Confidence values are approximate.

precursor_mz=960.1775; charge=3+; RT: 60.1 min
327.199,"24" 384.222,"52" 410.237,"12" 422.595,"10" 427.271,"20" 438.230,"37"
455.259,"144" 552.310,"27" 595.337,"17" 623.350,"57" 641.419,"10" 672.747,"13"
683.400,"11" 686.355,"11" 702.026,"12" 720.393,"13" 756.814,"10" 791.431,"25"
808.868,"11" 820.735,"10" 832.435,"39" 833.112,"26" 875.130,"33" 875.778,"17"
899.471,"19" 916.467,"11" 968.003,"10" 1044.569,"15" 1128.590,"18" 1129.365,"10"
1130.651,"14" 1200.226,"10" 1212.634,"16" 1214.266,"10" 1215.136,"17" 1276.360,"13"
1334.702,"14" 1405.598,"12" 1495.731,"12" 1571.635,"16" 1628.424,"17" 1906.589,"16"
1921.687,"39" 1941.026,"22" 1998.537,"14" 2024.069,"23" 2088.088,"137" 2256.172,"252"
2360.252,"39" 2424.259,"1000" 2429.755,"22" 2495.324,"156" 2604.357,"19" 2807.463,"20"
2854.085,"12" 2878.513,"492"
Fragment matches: 384.222 [b4]; 438.230 [b5-NH3]; 455.259 [b5]; 552.310 [b6]; 623.350 [b7]; 720.393 [b8]; 791.431 [b9]; 1128.590 [y24²⁺]; 1212.634 [y26²⁺]; 2088.088 [y22]; 2256.172 [y24]; 2360.252 [y26-CH4SO]; 2424.259 [y26]; 2495.324 [y27]; 2807.463 [y30]; 2878.513 [precursor]
Ranked matches:
#1 ALAQAPAPAPGPAQGPLPM[+15.9949]KSPAPGNVAASK - 60%
#2 other - 40%
Precursor neutral mass: 2877.511 Da

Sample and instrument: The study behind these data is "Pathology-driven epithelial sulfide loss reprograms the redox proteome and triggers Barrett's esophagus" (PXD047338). Taxon: Homo sapiens. Sample details: material: esophageal biopsy. Cleavage enzyme: trypsin. Source instrument: timsTOF Pro 2.